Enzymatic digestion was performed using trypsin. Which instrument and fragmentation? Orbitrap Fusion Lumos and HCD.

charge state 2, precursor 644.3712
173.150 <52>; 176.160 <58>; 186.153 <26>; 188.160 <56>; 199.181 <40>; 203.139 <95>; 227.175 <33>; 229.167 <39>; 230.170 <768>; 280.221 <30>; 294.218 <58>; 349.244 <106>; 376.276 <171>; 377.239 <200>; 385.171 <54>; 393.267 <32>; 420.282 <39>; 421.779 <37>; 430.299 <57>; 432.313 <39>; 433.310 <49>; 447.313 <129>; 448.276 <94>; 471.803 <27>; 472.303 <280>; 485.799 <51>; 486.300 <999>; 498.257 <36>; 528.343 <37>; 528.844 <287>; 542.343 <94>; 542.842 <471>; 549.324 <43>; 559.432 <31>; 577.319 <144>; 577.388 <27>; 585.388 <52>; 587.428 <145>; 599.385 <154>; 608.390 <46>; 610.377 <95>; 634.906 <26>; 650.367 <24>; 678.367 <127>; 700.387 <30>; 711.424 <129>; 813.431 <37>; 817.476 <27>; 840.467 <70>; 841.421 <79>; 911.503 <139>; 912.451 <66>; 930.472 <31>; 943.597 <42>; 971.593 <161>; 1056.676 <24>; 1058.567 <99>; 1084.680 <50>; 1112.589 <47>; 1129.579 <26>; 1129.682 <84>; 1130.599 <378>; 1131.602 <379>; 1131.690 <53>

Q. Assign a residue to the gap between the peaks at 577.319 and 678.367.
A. Observed difference: 101.048. Matching residue: threonine (T). Residue mass: 101.048.

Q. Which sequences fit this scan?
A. [TMT6plex]-FAETYAK[TMT6plex] - near certain

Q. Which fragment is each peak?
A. 230.170 intact tag, 377.239 b1, 376.276 y1, 577.319 b3, 911.503 y6, 711.424 y4, 447.313 y2, 678.367 b4, 349.244 a1, 610.377 y3, 448.276 b2, 840.467 y5, 549.324 a3, 420.282 a2, 650.367 a4

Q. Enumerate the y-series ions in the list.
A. y1, y2, y3, y4, y5 and y6.

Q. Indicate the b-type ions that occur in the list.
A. b1, b2, b3 and b4.